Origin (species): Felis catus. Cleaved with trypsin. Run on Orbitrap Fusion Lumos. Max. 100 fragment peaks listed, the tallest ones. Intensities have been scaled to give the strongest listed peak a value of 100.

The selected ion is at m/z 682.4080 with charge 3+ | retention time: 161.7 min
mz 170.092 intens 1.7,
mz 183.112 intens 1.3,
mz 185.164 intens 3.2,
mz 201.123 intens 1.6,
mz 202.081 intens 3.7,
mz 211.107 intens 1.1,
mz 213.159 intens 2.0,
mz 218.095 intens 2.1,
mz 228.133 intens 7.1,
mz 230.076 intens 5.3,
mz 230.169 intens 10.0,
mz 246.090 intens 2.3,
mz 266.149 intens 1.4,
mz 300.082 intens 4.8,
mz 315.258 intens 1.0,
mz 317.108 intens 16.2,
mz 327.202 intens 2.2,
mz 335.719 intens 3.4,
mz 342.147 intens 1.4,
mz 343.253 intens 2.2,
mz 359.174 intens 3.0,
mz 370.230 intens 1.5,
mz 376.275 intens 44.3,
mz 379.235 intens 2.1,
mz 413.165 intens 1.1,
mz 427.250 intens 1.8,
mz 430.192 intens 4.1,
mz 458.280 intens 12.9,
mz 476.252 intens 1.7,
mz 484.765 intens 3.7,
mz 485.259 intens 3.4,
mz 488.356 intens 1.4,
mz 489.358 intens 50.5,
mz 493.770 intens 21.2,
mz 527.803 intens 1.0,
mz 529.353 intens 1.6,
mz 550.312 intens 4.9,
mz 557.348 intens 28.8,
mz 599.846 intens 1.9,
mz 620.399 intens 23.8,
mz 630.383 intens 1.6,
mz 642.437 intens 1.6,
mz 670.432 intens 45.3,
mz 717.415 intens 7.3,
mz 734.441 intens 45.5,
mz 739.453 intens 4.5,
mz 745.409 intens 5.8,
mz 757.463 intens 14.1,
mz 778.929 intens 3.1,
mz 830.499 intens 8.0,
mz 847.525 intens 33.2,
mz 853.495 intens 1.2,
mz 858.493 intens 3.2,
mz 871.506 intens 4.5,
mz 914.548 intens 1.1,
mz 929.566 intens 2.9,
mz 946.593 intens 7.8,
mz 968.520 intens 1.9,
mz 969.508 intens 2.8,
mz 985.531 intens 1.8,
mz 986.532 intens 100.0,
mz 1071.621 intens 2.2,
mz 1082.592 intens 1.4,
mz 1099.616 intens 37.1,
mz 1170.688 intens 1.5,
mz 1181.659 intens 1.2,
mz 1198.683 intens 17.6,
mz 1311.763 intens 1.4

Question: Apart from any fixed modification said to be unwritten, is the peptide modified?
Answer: Yes. To be listed: a TMT 6/10/11-plex tag on the N-terminus and a TMT 6/10/11-plex tag on K14.

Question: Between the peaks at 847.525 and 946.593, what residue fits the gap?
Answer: The interval measures 99.068 and matches valine (V), residue mass 99.068.

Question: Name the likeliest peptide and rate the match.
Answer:
#1 [TMT6plex]-LDVLSNDLVINMLK[TMT6plex]	99%

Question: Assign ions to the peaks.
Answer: y1+ 376.275, y2+ 489.358, y3+ 620.399, y4+ 734.441, y5+ 847.525, y6+ 946.593, b1+ 343.253, b2+ 458.280, b3+ 557.348, b4+ 670.432, b5+ 757.463, b6+ 871.506, b7+ 986.532, b8+ 1099.616, b9+ 1198.683, b10+ 1311.763, y4-NH3+ 717.415, y5-NH3+ 830.499, y6-NH3+ 929.566, b5-H2O+ 739.453, b6-H2O+ 853.495, b7-H2O+ 968.520, b7-NH3+ 969.508, b8-NH3+ 1082.592, b9-NH3+ 1181.659, a1+ 315.258, a3+ 529.353, a4+ 642.437, a8+ 1071.621, a9+ 1170.688, int(LS-H2O) 183.112, int(VL-CO) 185.164, int(LS) 201.123, int(SN) 202.081, int(VL) 213.159, int(NM-CO) 218.095, int(IN) 228.133, int(ND) 230.076, int(NM) 246.090, int(SND) 317.108, int(VIN) 327.202, int(INM) 359.174, int(LSND) 430.192, tag ion 230.169

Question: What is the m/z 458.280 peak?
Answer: The ion b2+ gives the peak at m/z 458.280; it corresponds to the first 2 residues (LD), charge 1+.